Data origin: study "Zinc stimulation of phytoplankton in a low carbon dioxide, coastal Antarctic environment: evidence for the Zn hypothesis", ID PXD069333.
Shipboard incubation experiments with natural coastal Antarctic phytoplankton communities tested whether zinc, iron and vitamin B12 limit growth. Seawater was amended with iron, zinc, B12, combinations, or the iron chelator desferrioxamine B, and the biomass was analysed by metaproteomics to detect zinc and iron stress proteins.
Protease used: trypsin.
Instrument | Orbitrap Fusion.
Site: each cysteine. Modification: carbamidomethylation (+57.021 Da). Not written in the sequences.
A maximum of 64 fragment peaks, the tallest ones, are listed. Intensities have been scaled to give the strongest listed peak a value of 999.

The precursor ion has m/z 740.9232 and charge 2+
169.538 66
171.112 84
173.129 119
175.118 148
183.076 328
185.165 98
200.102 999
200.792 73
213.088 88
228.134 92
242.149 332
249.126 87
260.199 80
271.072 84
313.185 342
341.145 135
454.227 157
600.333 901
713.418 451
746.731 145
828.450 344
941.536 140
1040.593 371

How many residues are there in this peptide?
Residues: 13.

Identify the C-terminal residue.
Lysine, K.

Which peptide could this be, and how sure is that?
AQIQVLDIPNEIK (confidence 0.99)

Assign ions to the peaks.
- b2-NH3, 183.076
- b2, 200.102
- int. QV, 228.134
- int. QI, 242.149
- y2, 260.199
- b3, 313.185
- int. PNE, 341.145
- int. IPNE, 454.227
- y5, 600.333
- y6, 713.418
- y7, 828.450
- y8, 941.536
- y9, 1040.593